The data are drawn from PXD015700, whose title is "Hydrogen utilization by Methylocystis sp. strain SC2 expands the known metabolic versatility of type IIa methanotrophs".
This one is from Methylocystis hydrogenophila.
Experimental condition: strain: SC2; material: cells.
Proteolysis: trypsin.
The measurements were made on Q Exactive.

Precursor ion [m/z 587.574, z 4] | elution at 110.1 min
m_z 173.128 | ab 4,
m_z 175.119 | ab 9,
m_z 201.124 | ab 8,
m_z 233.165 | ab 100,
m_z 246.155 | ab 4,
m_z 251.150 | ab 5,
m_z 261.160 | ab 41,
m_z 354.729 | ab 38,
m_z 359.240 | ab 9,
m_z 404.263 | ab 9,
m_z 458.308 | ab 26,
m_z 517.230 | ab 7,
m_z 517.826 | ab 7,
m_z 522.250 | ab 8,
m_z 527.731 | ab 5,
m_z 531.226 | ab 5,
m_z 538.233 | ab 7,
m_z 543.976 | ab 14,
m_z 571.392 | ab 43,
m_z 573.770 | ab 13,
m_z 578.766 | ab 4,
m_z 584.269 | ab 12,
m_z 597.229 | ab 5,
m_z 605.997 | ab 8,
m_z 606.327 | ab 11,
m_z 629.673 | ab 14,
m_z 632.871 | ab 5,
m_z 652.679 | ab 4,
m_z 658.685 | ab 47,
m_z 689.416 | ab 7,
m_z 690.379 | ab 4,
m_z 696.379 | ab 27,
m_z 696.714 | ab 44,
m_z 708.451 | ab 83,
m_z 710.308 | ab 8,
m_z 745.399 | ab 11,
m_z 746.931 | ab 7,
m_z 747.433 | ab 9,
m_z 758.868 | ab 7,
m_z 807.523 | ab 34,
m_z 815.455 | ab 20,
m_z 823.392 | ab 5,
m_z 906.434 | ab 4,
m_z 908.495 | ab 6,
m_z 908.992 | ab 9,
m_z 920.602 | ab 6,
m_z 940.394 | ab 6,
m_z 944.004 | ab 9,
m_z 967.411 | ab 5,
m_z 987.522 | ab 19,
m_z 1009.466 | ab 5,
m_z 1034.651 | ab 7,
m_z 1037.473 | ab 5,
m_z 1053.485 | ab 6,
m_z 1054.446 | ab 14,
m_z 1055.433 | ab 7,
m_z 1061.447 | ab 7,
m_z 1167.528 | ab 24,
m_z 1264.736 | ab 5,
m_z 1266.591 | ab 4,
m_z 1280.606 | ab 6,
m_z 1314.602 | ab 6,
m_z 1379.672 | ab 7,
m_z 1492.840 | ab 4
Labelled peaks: 173.128: internal IS-CO, 175.119: y1, 201.124: internal IS, 233.165: a2, 246.155: y2, 251.150: internal HL, 261.160: b2, 354.729: y6++, 359.240: y3, 404.263: y7++, 458.308: y4, 517.826: y9++, 543.976: y14+++, 571.392: y5, 605.997: y16+++, 606.327: y16+++ 13C, 629.673: y17+++, 632.871: y11++, 658.685: y18+++, 689.416: y12++, 696.379: y19+++, 696.714: y19+++ 13C, 708.451: y6, 745.399: y20+++, 746.931: y13++, 747.433: y13++ 13C, 807.523: y7, 815.455: y14++, 908.495: y16++, 908.992: y16++ 13C, 920.602: y8, 944.004: y17++, 987.522: y18++, 1034.651: y9, 1264.736: y11, 1492.840: y13
Ranking: {"IFISAGEHDLTENIVHLVLAR": 0.99}
Modifications: none | Molecular formula: C106H171N29O31 | Theoretical neutral mass: 2346.2696 Da | Cleavages seen: 18 of 20 | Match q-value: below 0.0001 | Neutral mass: 2346.267 Da